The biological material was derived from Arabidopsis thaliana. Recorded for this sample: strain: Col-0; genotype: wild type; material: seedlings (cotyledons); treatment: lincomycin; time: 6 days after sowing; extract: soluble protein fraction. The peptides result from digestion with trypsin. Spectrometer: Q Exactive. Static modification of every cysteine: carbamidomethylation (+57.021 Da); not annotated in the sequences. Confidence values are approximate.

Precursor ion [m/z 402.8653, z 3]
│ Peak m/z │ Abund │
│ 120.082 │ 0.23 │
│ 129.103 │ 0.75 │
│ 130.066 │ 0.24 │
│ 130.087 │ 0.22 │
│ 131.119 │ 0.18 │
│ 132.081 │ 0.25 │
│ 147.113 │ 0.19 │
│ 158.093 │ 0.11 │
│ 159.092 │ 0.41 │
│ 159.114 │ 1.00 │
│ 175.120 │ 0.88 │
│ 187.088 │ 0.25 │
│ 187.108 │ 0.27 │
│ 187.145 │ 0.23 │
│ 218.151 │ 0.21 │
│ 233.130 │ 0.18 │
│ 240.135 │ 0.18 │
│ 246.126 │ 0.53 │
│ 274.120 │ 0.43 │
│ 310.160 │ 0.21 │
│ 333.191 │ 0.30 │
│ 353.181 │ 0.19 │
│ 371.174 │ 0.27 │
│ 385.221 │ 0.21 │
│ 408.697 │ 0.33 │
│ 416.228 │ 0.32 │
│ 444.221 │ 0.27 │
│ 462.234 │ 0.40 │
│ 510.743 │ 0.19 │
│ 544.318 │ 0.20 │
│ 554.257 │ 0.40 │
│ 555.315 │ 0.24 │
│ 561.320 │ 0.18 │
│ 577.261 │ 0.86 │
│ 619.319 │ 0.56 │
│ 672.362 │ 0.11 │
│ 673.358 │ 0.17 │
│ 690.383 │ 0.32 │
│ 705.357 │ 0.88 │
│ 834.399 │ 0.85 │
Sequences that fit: {"VSWEKDETGR": "very strong, 99%"}
Formula: C51H79N15O19
Share of listed intensity explained: 59%
Backbone bonds with an ion: 8 of 9
Marked peaks: y1-NH3 158.093; imm W 159.092; a2 159.114; y1 175.120; b2 187.108; int SW-CO 246.126; int SW 274.120; y3 333.191; y6++ 353.181; y7-H2O++ 408.697; y4-H2O 444.221; y4 462.234; y8++ 510.743; y9++ 554.257; y5 577.261; y6 705.357; y7 834.399